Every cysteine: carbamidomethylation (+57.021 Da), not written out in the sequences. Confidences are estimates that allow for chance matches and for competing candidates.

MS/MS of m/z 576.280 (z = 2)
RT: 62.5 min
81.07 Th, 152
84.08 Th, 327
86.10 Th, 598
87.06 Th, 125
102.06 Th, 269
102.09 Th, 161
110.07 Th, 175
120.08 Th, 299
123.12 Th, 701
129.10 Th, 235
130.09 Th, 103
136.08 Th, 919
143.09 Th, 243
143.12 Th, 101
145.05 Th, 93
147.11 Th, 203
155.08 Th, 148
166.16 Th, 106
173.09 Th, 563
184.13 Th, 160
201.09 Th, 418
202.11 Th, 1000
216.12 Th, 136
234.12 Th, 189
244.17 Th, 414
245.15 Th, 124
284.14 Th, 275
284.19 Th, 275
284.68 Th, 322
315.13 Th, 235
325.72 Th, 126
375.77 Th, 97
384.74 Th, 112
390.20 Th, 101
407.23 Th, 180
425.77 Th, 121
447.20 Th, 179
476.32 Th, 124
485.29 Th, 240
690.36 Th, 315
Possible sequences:
- AENFPWYPK: almost certain, 99%
Chemical formula: C57H74N12O14
Calculated mass: 1150.5447 Da
Share of listed intensity explained: 46%
Cleavages seen: 6 of 8
Species: Ectocarpus siliculosus
Neutral mass: 1150.545 Da
Order taken from the database: A1-E2, P5-W6
Peak labels: immonium Y = 136.08, a2 = 173.09, b2 = 201.09, y2 = 244.17, immonium K-NH3 = 84.08, y5 = 690.36, immonium F = 120.08, immonium E = 102.06, y1-H2O = 129.10, b3 = 315.13, y1 = 147.11, y3 = 407.23, internal-PWY = 447.20, immonium N = 87.06, y1-NH3 = 130.09, y3-NH3 = 390.20

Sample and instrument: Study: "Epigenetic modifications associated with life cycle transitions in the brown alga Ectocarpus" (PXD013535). Organism of origin: Ectocarpus siliculosus. Conditions of this sample: strain: Ec32; material: histones from isolated nuclei; extract: acid-extracted histones, SDS-PAGE gel band, protease digest. Digest: trypsin. The instrument was Q Exactive HF-X, and the fragmentation method was HCD.